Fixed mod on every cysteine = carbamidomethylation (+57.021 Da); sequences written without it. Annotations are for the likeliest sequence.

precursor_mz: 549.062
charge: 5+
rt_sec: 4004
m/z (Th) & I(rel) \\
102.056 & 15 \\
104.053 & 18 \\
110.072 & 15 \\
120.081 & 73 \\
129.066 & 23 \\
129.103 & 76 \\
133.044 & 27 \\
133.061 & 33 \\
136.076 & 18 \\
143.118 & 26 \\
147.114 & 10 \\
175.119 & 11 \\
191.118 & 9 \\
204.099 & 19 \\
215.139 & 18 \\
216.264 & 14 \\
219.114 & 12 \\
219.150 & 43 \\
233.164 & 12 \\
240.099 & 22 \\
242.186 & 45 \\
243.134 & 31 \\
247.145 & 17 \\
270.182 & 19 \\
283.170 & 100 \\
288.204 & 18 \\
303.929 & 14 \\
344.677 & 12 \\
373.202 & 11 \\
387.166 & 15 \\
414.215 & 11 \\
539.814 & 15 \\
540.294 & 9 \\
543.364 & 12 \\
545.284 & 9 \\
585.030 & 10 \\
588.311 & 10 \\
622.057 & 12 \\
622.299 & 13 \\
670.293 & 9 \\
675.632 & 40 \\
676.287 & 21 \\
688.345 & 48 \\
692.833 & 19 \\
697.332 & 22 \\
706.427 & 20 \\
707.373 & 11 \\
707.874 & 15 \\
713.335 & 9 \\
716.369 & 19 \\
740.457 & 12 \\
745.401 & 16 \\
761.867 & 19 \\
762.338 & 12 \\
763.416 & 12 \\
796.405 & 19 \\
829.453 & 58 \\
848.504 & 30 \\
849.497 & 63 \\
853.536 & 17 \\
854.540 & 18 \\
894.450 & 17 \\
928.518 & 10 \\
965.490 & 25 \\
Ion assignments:
mz,ion
102.056,a1+
104.053,M immonium
110.072,H immonium
120.081,F immonium
133.044,C(cam) immonium
175.119,y1+
240.099,b2-H2O+
283.170,y4++
387.166,b3-H2O+
414.215,y6++
675.632,y16+++
713.335,y11++
761.867,y12++
Match: EQFALKPMNCPGHCLMFDHRPR
Estimated confidence: probable
Competing matches: none
Modified residues: only the fixed ones | Monoisotopic mass: 2740.2607 Da | Cleavages seen: 6 of 21 | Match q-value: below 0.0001 | Source protein: Threonine--tRNA ligase 1, cytoplasmic (Tars1, Q9D0R2) | Protein positions: 403-424 | Organism: Mus musculus | Residues whose order the peaks leave open: E1-K6, P7-C10, G12-M16, F17-D18, H19-P21

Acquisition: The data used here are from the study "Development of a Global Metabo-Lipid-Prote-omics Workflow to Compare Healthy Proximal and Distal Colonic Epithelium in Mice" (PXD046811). Species sampled: Mus musculus. Sample details: genotype: wild type; health: healthy. Peptides were produced with trypsin as the protease. Note that the data were acquired on Q Exactive HF-X with HCD fragmentation.